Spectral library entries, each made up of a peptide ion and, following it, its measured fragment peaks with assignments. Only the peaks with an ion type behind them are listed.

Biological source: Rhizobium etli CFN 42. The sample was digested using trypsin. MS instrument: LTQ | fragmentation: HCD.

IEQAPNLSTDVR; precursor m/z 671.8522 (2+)
172.109 <5> "int. QA-28"
175.120 <5> "y1"
200.103 <7> "int. QA"
212.104 <4> "int. PN"
215.140 <13> "a2"
240.099 <5> "int. EQ-18"
243.134 <14> "b2"
258.109 <4> "int. EQ"
274.188 <23> "y2"
311.136 <3> "int. EQA-18"
325.187 <3> "int. PNL"
329.146 <3> "int. EQA"
343.199 <1> "a3"
371.193 <22> "b3"
389.216 <1> "y3"
414.235 <2> "a4"
424.220 <1> "b4-18"
442.231 <8> "b4"
451.242 <10> "y8(2+)"
486.760 <2> "y9(2+)"
490.267 <2> "y4"
541.784 <4> "y10-18(2+)"
577.296 <10> "y5"
628.294 <3> "int. PNLSTD"
690.379 <4> "y6"
804.423 <5> "y7"
883.469 <2> "y8-18"
884.451 <3> "y8-17"
901.475 <100> "y8"
972.513 <27> "y9"
1082.563 <1> "y10-18"
1083.547 <6> "y10-17"
1100.572 <15> "y10"
1229.617 <3> "y11"
Match probability: 99%